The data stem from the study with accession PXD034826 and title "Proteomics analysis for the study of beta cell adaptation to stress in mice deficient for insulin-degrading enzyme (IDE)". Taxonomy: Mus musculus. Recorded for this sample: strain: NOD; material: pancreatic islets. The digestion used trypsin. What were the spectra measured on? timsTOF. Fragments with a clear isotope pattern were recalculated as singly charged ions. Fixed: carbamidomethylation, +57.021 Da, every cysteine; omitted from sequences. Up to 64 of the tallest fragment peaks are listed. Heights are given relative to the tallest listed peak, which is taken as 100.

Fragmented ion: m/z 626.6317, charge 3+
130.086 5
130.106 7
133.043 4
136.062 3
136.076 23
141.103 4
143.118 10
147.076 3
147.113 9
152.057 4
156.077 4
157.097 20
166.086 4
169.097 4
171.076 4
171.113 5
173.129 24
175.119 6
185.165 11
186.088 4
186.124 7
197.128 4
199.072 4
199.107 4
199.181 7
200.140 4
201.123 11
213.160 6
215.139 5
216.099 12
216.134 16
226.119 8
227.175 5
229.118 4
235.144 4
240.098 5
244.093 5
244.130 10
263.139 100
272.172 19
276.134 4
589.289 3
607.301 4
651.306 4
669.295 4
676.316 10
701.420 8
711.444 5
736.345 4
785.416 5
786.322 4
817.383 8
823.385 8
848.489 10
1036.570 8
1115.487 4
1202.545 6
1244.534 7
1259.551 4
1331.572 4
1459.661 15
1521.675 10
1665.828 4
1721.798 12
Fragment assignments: {"166.086": "y1 +F", "263.139": "y2 +P", "736.345": "y6", "1521.675": "y12", "1721.798": "y14 +SL", "157.097": "b2 +GV", "244.130": "b3 +S", "226.119": "b3-H2O", "216.134": "a3", "136.076": "immonium Y"}
Peptide call: GVSLSNHHFYEESKPF (0.90)
Mods: none | Calculated monoisotopic mass: 1876.8744 Da | Error: -0.6 ppm | Intensity explained: 37% | Bonds covered: 6 of 15 | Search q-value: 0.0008 | From protein: Glucosidase 2 subunit beta (Prkcsh, O08795) | Taxon: Mus musculus | Residues the ladder does not order: G1-V2, S5-Y10, E11-K14